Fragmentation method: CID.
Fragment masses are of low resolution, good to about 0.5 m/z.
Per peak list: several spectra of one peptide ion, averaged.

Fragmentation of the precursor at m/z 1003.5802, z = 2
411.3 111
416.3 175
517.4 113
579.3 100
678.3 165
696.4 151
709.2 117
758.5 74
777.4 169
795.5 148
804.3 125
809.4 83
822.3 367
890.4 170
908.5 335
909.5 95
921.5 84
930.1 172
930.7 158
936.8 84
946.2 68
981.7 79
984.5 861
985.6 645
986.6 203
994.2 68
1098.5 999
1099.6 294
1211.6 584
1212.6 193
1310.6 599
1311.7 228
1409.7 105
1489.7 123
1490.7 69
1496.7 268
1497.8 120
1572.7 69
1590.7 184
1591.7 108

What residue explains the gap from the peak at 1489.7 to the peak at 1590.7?
The separation is 101.0, consistent with threonine (T) at residue mass 101.0.

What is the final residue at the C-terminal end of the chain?
Lysine [K].

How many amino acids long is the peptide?
19 residues.

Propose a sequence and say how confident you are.
VPTLVSVVINPELQTPATK (confidence 99%)

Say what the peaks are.
mz,ion
1098.5,y10
984.5,y9
985.6,y9 isotope
1310.6,y12
1211.6,y11
908.5,b9
1099.6,y10 isotope
1496.7,y14
1311.7,y12 isotope
1212.6,y11 isotope
1590.7,b15
416.3,y4
890.4,b9-H2O
777.4,b8-H2O
678.3,b7-H2O
696.4,b7
795.5,b8
1489.7,b14
1497.8,y14 isotope
517.4,y5
411.3,b4
1591.7,b15 isotope
1409.7,y13
579.3,b6-H2O
909.5,b9 isotope
758.5,y7
1490.7,b14 isotope
1572.7,b15-H2O